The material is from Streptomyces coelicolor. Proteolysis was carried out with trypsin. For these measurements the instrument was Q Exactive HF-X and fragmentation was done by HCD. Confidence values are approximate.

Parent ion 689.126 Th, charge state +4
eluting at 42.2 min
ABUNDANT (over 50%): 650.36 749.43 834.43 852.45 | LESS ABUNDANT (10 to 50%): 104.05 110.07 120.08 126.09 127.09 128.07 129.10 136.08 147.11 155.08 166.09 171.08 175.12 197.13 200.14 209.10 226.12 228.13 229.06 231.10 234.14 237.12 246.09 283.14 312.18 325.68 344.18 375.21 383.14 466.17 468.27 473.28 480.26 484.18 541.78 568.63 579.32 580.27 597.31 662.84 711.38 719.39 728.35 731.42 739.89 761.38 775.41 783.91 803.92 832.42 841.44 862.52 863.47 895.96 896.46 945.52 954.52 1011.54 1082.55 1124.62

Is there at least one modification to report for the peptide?
Yes. Modification list: acetylation on K4.

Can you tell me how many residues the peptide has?
27 residues in total.

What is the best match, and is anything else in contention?
AHTK(ac)VAVLTSPGAGPAELGLLMEGVHR (0.99)

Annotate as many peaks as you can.
M immonium at 104.05, H immonium at 110.07, K(ac)-17 immonium at 126.09, int. PG-28 at 127.09, int. PG at 155.08, y1 at 175.12, b2 at 209.10, int. PGA at 226.12, int. PGAG at 283.14, y2 at 312.18, b6^2 at 325.68, y4 at 468.27, b9-18^2 at 473.28, b4 at 480.26, y17^3 at 568.63, b5 at 579.32, y5 at 597.31, b6 at 650.36, y13^2 at 711.38, y6 at 728.35, b7-18 at 731.42, y14^2 at 739.89, b7 at 749.43, y15^2 at 775.41, y16^2 at 803.92, y7 at 841.44, y17^2 at 852.45, b8 at 862.52, y18^2 at 895.96, y18^2 M+1 at 896.46, y8 at 954.52, y9 at 1011.54, y10 at 1124.62

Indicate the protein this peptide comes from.
Methyltransferase (SCO1555, Q9L1C7), residues 135 to 161.

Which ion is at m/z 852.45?
The annotation at m/z 852.45 is y17^2, which stands for the last 17 residues (PGAGPAELGLLMEGVHR), charge 2+.